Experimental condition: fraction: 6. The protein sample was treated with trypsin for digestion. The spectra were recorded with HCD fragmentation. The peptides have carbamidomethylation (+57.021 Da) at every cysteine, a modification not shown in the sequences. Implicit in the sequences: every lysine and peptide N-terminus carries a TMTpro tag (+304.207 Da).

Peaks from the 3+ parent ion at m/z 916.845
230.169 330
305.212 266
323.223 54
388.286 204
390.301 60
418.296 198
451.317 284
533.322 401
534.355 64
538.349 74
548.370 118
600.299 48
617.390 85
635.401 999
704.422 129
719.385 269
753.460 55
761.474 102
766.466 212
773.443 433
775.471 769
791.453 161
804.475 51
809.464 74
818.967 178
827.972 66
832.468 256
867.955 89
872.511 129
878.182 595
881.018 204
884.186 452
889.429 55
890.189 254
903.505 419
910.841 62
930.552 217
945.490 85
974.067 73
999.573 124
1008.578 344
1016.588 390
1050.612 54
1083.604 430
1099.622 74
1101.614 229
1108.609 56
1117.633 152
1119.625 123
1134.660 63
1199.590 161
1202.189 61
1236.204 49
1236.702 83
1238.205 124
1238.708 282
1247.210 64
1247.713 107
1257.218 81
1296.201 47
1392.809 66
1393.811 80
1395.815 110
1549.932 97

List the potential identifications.
LDGELAITKPNVSS[Phospho]PSK 0.98

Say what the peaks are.
- 305.212: whole tag
- 390.301: a1
- 418.296: b1
- 451.317: y1
- 533.322: b2
- 534.355: int TK
- 538.349: y2
- 600.299: y8(2+)
- 617.390: y3-H2O
- 635.401: y3
- 704.422: y4-H3PO4
- 719.385: b4
- 766.466: b9-H2O(2+)
- 775.471: b9(2+)
- 791.453: y5-H3PO4
- 804.475: a5
- 832.468: b5
- 872.511: b11-NH3(2+)
- 881.018: b11(2+)
- 884.186: p-H3PO4(3+)
- 889.429: y5
- 903.505: b6
- 910.841: p-H2O(3+)
- 930.552: b12(2+)
- 974.067: b13(2+)
- 1008.578: b14-H3PO4(2+)
- 1016.588: b7
- 1099.622: b8-H2O
- 1101.614: y8-H3PO4
- 1108.609: y15(2+)
- 1117.633: b8
- 1199.590: y8
- 1549.932: b9

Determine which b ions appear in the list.
b1, b2, b4, b5, b6, b7, b8, b9, b11, b12 and b13.

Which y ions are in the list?
y1, y2, y3, y5, y8 and y15.